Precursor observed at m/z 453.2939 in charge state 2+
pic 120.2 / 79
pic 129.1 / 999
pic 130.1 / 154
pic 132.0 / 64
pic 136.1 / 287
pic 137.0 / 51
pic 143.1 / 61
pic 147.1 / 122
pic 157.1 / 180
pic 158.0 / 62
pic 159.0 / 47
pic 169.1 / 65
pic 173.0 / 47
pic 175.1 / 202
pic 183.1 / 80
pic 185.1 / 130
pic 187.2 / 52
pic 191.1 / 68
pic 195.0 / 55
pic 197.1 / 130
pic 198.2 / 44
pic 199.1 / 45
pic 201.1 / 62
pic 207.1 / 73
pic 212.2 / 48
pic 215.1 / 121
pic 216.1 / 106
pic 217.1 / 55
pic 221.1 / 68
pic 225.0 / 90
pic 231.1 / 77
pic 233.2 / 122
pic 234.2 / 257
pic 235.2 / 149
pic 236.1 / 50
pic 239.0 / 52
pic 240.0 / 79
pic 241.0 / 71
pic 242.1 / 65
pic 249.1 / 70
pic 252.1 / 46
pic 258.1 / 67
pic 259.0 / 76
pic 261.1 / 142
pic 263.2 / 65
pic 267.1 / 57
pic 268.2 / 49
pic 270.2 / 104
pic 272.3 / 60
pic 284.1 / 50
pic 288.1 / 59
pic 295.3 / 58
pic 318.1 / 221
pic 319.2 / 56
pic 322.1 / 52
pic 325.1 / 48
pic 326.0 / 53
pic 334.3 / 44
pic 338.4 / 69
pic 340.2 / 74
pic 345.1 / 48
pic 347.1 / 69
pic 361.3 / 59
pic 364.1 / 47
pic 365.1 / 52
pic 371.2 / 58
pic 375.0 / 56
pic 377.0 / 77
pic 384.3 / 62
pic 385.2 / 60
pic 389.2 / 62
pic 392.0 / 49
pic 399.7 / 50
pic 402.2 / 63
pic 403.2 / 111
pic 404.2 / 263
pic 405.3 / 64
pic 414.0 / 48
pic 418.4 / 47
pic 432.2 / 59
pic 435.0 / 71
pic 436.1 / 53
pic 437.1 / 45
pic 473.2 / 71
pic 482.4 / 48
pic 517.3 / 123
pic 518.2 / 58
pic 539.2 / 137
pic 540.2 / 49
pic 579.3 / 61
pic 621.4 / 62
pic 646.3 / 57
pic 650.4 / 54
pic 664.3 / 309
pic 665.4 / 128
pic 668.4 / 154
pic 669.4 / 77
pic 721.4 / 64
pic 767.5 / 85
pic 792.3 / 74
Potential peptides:
* KLFLK[Acetyl]SK (0.99)
Modified residues: acetylation on K5
Chemical formula: C44H76N10O10
Error: -1.5 ppm
Matched intensity: 25%
Cleavages seen: 5 of 6
Neutral mass: 904.573 Da
Order not shown by the fragments: K1-L2
Fragment matches:
129.1 → y1-H2O
664.3 → y5
404.2 → y3
234.2 → y2
665.4 → y5 isotope
517.3 → y4
147.1 → y1
405.3 → y3 isotope
361.3 → a3

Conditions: Species of origin: Rattus norvegicus. Sample conditions: strain: Sprague Dawley; material: ventral tegmental area tissue; extract: RIPA lysate, SDS-PAGE in-gel trypsin digest. Instrument used: Orbitrap Fusion Lumos. Fragments were measured at unit resolution, so match them within 0.5 m/z.